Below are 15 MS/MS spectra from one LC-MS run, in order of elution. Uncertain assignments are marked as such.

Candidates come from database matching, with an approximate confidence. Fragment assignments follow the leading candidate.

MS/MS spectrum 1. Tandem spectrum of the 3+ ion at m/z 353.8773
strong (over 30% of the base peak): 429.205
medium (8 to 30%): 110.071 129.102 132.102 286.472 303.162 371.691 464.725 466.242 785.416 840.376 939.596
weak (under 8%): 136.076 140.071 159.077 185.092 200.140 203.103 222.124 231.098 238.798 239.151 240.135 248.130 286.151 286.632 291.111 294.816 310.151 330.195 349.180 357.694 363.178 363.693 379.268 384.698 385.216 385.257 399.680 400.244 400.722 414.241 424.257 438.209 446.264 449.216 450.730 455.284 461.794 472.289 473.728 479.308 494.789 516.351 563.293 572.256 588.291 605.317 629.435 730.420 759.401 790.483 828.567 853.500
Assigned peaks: no ion series assigned
Plausible peptides: no reliable match
Measured neutral mass: 1058.610 Da

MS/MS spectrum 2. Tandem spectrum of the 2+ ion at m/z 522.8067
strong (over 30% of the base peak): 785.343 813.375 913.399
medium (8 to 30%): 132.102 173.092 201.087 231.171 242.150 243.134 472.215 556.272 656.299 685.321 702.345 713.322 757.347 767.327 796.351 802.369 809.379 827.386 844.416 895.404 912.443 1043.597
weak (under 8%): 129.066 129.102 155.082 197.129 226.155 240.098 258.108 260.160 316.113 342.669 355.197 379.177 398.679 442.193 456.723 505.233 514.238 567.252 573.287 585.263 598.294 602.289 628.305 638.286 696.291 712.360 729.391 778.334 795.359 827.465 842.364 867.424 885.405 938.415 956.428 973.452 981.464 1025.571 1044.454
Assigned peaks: no ion series assigned
Plausible peptides: none found
Measured neutral mass: 1043.599 Da
Several fragments fit a peptide of similar m/z: AEDRPSEQL, 2+, precursor 522.75. Ions: y1 132.102, b2 201.087, y2 260.160, b3 316.113, b4 472.215, y5 573.287, b6 656.299, y6 729.391, b7 785.343, y7 844.416, b8 913.399, y8 973.452

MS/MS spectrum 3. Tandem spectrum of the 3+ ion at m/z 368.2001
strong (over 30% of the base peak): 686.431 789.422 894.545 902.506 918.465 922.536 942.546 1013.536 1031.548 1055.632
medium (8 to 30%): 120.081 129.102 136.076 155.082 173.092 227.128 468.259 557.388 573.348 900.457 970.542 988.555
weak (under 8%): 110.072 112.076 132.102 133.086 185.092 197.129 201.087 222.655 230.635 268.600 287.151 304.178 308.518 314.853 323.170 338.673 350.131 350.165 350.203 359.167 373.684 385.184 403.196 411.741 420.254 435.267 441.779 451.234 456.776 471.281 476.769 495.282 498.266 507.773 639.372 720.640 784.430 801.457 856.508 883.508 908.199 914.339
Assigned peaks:
y1 +L 132.102
y6 789.422
y7 +I 902.506
y8 +E 1031.548
b2 +AE 201.087
b7 900.457
y8-H2O 1013.536
a2 173.092
imm. F 120.081
imm. Y 136.076
Plausible peptides: {"AEILYYFAL": 0.65, "AETEVLRRE": 0.15, "something unlisted": 0.20}
Measured neutral mass: 1101.578 Da

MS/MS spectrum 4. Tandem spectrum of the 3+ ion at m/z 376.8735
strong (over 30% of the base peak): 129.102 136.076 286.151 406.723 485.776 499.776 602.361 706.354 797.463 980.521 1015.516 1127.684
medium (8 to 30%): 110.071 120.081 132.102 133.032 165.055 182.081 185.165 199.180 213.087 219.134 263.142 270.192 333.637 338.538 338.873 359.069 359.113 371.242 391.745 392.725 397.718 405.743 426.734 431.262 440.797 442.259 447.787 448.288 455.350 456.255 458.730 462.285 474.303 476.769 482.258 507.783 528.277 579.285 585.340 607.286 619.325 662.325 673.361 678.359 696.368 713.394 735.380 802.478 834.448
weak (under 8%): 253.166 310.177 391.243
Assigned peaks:
y2 +TV 219.134
y6 696.368
y7(2+) +R 426.734
y8 +Y 1015.516
y6-H2O 678.359
y7-H2O 834.448
imm. F 120.081
imm. Y 136.076
Plausible peptides: {"LYRQFTTTV": 0.60, "something unlisted": 0.40}
Measured neutral mass: 1127.599 Da

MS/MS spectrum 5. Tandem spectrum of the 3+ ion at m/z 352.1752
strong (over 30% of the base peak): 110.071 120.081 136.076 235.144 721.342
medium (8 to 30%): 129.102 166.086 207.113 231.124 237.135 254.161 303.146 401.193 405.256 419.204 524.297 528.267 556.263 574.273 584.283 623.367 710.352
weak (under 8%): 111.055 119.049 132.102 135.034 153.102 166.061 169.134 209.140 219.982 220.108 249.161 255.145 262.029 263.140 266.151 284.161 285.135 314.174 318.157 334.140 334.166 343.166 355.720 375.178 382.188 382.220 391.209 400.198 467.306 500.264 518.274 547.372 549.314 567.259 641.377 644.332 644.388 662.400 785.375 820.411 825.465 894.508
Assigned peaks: no ion series assigned
Plausible peptides: no peptide assigned
Measured neutral mass: 1053.504 Da

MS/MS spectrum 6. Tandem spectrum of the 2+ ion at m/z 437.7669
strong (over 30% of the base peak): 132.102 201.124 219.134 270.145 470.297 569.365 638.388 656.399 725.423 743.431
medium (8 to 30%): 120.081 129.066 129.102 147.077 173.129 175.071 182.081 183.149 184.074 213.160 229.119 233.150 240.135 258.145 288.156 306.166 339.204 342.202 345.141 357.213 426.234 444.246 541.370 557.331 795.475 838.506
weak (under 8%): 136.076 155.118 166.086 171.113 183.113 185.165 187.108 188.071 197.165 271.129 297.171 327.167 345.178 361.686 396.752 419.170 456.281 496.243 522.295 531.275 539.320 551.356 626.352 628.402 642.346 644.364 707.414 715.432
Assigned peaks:
y1 +L 132.102
y2 +S 219.134
y3 +S 306.166
b2 +KE 258.145
b3 +V 357.213
b4 +L 470.297
b5 +V 569.365
b6 +S 656.399
b7 +S 743.431
y2-H2O 201.124
y3-H2O 288.156
b2-H2O 240.135
b3-H2O 339.204
b5-H2O 551.356
b6-H2O 638.388
b7-H2O 725.423
a5 541.370
a6 628.402
a7 715.432
int SS-CO 147.077
int SS 175.071
int VL-CO 185.165
int VS 187.108
int VL 213.160
int EV 229.119
int EVL 342.202
Plausible peptides: {"KEVLVSSL": 0.95}
Modifications: none
Backbone bonds with an ion: 6 of 7
From protein: Folliculin-interacting protein 1 (FNIP1, Q8TF40)
Organism: Homo sapiens
Measured neutral mass: 873.519 Da

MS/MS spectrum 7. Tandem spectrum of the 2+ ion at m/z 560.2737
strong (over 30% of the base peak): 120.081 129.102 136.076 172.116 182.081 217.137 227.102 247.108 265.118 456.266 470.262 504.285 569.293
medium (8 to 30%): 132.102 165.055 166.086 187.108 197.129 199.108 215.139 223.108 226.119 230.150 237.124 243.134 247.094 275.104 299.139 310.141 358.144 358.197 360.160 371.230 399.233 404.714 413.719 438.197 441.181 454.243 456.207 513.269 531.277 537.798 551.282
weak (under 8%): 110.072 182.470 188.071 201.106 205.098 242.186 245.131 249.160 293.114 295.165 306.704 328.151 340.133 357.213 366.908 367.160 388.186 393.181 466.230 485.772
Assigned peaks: no ion series assigned
Plausible peptides: none found
Measured neutral mass: 1118.533 Da

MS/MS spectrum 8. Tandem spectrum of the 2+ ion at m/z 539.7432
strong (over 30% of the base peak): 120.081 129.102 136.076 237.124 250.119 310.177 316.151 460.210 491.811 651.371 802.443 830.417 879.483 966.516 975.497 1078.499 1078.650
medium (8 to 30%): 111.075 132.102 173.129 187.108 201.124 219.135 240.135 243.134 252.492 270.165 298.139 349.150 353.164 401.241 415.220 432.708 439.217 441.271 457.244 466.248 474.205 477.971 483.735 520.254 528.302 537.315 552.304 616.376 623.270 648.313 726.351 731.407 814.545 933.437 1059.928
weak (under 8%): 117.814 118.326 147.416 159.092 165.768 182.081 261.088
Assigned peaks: no ion series assigned
Plausible peptides: unknown
Measured neutral mass: 1077.472 Da

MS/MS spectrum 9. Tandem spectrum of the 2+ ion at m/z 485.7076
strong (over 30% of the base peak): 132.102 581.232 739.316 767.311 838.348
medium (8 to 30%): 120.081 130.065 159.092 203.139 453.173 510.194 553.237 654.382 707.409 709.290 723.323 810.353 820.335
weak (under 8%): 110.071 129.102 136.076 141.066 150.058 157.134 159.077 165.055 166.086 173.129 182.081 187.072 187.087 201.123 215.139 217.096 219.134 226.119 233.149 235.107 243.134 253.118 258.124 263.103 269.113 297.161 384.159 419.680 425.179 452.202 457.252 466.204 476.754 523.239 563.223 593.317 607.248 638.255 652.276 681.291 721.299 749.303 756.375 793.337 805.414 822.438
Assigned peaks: no ion series assigned
Plausible peptides: unidentified
Measured neutral mass: 969.401 Da

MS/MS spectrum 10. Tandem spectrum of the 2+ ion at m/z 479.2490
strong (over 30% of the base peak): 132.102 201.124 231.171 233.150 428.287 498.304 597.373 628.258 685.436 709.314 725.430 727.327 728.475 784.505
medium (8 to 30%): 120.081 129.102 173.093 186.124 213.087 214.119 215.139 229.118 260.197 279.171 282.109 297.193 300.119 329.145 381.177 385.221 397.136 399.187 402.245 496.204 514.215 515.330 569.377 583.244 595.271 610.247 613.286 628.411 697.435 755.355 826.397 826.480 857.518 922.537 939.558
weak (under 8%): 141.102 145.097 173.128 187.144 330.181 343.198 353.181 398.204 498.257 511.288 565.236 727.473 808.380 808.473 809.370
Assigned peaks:
y1 +L 132.102
y2 +V 231.171
b2 +NV 214.119
b3 +D 329.145
b6 +PDS 628.258
b7 +V 727.327
b8 +V 826.397
b6-H2O 610.247
b7-H2O 709.314
b8-H2O 808.380
b8-NH3 809.370
a2 186.124
int PDS-H2O 282.109
int PDS 300.119
int PDSV 399.187
int PDSVV 498.257
Plausible peptides: {"NVDPDSVVL": 0.90}
Modifications: none
Backbone bonds with an ion: 5 of 8
From protein: Growth arrest and DNA damage-inducible protein GADD45 beta (GADD45B, O75293)
Organism: Homo sapiens
Measured neutral mass: 956.483 Da

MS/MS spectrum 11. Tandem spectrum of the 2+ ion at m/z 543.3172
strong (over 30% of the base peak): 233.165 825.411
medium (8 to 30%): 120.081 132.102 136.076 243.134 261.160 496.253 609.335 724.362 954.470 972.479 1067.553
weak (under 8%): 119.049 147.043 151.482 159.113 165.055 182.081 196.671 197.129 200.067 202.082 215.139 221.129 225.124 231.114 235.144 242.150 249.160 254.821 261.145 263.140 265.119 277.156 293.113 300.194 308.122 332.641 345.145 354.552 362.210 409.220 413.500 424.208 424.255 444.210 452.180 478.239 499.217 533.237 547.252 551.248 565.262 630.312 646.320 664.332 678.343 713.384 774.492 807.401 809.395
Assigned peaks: no ion series assigned
Plausible peptides: unidentified
Measured neutral mass: 1084.620 Da
Several fragments fit a peptide of similar m/z: IFTDLSSRF, 2+, precursor 543.29. Ions: b2 261.160, b3 362.210, y3 409.220, y4 496.253, y5 609.335, y6 724.362, y7 825.411, y8 972.479

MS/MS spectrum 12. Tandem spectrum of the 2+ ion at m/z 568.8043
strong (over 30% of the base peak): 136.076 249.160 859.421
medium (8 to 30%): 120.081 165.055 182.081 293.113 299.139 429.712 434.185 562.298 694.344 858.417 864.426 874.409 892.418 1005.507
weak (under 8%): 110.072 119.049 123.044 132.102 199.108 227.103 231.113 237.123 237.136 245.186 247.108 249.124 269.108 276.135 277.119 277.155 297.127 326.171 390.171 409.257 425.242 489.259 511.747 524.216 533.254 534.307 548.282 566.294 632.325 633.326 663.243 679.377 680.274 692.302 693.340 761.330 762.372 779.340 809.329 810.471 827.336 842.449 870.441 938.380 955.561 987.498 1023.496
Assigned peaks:
y1 +L 132.102
y2 +L 245.186
y7 810.471
b5 692.302
b6 +S 779.340
b6(2+) 390.171
b7 +I 892.418
b8 +L 1005.507
y6-H2O 679.377
b6-H2O 761.330
b7-H2O 874.409
b8-H2O 987.498
a2 299.139
a7 864.426
imm. H 110.072
imm. Y 136.076
Plausible peptides: {"YYLDHSILL": 0.90}
Modifications: none
Backbone bonds with an ion: 5 of 8
From protein: Solute carrier family 41 member 2 (SLC41A2, Q96JW4)
Organism: Homo sapiens
Measured neutral mass: 1135.594 Da
Likely also present: IYPEVVHMF, 2+, precursor 567.79. Ions: b2 277.155, y2 297.127, y3 434.185, y4 533.254, y5 632.325, y7 858.417

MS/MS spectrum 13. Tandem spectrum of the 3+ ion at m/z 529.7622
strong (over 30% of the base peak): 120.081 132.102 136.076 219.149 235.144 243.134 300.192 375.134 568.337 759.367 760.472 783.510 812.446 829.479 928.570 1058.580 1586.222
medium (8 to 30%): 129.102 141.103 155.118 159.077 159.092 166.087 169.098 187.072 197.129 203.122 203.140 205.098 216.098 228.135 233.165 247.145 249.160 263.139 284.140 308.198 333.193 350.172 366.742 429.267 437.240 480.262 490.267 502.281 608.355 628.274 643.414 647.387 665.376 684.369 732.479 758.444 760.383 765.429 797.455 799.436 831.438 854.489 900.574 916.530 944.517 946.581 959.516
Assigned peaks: no ion series assigned
Plausible peptides: none found
Measured neutral mass: 1586.265 Da

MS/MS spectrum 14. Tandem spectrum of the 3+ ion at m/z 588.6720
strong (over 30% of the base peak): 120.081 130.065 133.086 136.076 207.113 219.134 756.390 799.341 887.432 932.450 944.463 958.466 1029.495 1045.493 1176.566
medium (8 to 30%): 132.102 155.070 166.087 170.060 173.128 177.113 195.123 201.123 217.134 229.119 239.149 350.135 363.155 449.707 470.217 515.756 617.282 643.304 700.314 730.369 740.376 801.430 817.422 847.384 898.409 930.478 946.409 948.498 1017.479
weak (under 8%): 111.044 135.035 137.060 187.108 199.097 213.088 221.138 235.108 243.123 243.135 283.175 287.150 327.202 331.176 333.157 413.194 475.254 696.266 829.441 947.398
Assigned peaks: no ion series assigned
Plausible peptides: not identified
Measured neutral mass: 1762.994 Da

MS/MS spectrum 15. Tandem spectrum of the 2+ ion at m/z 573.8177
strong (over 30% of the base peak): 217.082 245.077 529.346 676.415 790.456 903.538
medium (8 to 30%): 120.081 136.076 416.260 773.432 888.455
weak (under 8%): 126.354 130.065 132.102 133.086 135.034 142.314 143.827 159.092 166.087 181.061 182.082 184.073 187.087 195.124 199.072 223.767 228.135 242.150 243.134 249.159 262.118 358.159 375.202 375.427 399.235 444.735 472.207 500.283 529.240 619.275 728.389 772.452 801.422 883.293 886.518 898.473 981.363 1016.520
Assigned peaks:
y1 +L 132.102
y4 +RQI 529.346
y5 +F 676.415
y6 +N 790.456
b2 +LE 243.134
y6-NH3 773.432
y8-NH3 1016.520
int QI 242.150
int NF 262.118
imm. F 120.081
Plausible peptides: {"LENNFRQIL": 0.95}
Modifications: none
Backbone bonds with an ion: 5 of 8
From protein: SUN domain-containing protein 3 (SUN3, Q8TAQ9)
Organism: Homo sapiens
Measured neutral mass: 1145.621 Da

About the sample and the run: Origin (species): Homo sapiens. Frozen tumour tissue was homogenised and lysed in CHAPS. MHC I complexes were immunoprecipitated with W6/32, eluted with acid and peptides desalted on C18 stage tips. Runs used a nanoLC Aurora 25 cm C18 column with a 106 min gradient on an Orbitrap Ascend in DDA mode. The sample: material: primary tumor tissue (large intestine); clinical group: colorectal adenocarcinoma; extract: HLA class I peptides (W6/32 immunoprecipitation). There was no protease digestion in this experiment. Instrument = Orbitrap Ascend.